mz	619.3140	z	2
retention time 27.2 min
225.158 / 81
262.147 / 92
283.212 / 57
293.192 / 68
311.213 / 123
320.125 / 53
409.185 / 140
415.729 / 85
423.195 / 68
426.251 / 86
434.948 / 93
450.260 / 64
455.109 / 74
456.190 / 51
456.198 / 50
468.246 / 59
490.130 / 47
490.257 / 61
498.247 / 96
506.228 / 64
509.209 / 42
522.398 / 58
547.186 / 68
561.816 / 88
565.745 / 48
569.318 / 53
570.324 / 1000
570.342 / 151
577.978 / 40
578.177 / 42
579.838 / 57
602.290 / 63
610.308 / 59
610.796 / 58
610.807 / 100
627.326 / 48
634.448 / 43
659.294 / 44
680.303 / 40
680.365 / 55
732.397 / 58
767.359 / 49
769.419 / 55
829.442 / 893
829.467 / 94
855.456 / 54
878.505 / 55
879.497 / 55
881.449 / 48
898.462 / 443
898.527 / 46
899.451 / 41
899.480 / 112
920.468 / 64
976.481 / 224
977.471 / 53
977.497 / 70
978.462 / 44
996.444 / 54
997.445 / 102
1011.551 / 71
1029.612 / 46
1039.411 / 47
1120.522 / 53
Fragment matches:
262.147 y(2) +SR
829.442 y(7)
996.444 y(8) +S(+79.97)
409.185 b(3) +KLS(+79.97)
506.228 b(4) +P
732.397 b(6) +II
976.481 b(8) +ED
898.462 y(8)-98
1011.551 y(9)-98
225.158 b(2)-17
311.213 b(3)-98
602.290 b(5)-17
878.505 b(8)-98
570.324 precursor-98^2
610.308 precursor-18^2
610.796 precursor-17^2
Top hit: KLS(+79.97)PIIEDSR, probability 0.99
Elemental formula: C50H89N14O20P
Intensity explained: 54%
From protein: Mitotic checkpoint serine/threonine-protein kinase BUB1 beta (BUB1B, O60566)
Protein positions: 668-677
Protein's organism: Homo sapiens
Order not shown by the fragments: K1-L2, E7-D8, S9-R10

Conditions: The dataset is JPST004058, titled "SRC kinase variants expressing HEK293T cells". The sample was prepared from Homo sapiens. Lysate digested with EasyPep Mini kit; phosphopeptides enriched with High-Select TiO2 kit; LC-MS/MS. Protease used: trypsin.